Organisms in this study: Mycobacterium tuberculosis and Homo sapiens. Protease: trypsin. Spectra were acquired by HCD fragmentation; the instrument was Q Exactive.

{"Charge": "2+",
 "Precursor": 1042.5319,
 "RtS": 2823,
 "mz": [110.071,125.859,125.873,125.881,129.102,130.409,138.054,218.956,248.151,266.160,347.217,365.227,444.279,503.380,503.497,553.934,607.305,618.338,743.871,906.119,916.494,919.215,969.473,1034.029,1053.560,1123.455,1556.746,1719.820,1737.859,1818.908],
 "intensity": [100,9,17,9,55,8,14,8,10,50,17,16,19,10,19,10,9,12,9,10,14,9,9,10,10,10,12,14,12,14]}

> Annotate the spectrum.
444.279: y4+
618.338: y6+ +SS
916.494: y9+ +QGL
1053.560: y10+ +H
1556.746: y15+
1719.820: y16+ +Y
1818.908: y17+ +V
266.160: b2+ +HK
365.227: b3+ +V
969.473: b18++
129.102: y1-H2O+
248.151: b2-H2O+
347.217: b3-H2O+
1034.029: precursor-NH3++
110.071: imm(H)

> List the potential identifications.
HKVYACEVTHQGLSSPVTK
How sure: very high